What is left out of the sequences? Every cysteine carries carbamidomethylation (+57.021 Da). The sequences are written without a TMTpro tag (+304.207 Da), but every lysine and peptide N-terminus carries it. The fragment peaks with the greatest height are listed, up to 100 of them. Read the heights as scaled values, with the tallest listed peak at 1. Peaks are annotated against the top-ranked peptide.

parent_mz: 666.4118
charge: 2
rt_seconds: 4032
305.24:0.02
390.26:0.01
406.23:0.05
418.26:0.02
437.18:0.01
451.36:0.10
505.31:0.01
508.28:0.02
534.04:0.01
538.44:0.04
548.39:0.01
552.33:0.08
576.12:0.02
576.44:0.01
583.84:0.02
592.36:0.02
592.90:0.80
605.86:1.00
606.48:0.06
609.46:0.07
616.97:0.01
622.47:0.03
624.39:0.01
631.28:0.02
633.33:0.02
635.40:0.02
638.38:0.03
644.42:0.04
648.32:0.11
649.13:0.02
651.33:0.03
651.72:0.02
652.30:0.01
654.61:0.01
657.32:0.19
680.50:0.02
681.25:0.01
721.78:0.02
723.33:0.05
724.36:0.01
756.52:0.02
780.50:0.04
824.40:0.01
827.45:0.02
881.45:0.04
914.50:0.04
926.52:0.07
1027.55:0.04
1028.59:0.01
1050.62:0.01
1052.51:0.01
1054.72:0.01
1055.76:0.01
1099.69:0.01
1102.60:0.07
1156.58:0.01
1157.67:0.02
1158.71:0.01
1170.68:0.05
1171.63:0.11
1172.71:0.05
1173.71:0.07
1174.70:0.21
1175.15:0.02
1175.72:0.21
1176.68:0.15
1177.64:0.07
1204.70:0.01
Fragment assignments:
| m/z | ion |
|---|---|
| 657.32 | p-H2O²⁺ |
| 451.36 | y1 |
| 552.33 | y2 |
| 609.46 | y3 |
| 926.52 | y6 |
| 406.23 | b1 |
| 723.33 | b4 |
| 881.45 | b6 |
| 780.50 | b5 |
| 756.52 | y4 |
| 724.36 | b4 isotope |
Candidates, best first:
  TGLFGTK [highly likely, 85%]
  LSFATGK [less likely, 5%]
The fragments do not clearly separate these candidates.
Modified residues: only the fixed ones
Monoisotopic mass: 1330.8106 Da
Backbone bonds with an ion: 5 of 6
Taxon: Streptomyces formicae
Neutral mass: 1330.809 Da

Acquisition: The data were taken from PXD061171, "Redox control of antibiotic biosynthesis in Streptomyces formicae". Sample organism: Streptomyces formicae. Sample conditions: material: whole-cell biomass; medium: SFM agar; time: 5 days growth. The digestion used trypsin. Note that the data were acquired on Orbitrap Eclipse with CID fragmentation. Low-resolution MS/MS; allow 0.5 m/z on fragment masses.